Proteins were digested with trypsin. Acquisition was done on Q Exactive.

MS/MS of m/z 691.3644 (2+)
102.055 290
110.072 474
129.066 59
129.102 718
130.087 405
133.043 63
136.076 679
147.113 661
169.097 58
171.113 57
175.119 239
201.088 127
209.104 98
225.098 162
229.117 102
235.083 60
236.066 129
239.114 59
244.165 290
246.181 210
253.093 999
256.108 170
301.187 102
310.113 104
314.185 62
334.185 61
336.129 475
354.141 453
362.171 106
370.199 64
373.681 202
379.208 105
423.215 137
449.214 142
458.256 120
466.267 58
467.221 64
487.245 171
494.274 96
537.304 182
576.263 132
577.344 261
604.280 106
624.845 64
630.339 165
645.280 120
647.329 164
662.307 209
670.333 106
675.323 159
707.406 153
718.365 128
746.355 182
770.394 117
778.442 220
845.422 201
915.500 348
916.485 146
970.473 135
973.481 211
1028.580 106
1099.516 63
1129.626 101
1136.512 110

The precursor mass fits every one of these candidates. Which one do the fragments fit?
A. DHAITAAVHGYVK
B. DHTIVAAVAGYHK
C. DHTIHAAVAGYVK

Candidate C, DHTIHAAVAGYVK. Compare the matched b and y ions: 7 for A, 8 for B and 21 for C.

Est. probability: 99%
Fragment ions:
y1: 147.11
y2: 246.18
y4: 466.27
y5: 537.30
y7: 707.41
y8: 778.44
y9: 915.50
y9++: 458.26
y10: 1028.58
y11: 1129.63
b2: 253.09
b3: 354.14
b4: 467.22
b5: 604.28
b6: 675.32
b7: 746.36
b7++: 373.68
b8: 845.42
b8++: 423.22
b10: 973.48
b10++: 487.25
y1-H2O: 129.10
y1-NH3: 130.09
y12-H2O++: 624.85
b2-H2O: 235.08
b3-H2O: 336.13
b4-H2O: 449.21
a2: 225.10
a7: 718.37
int. AG: 129.07
int. AV: 171.11
int. HA: 209.10
int. HT: 239.11
int. HAAV: 379.21
imm H: 110.07
imm Y: 136.08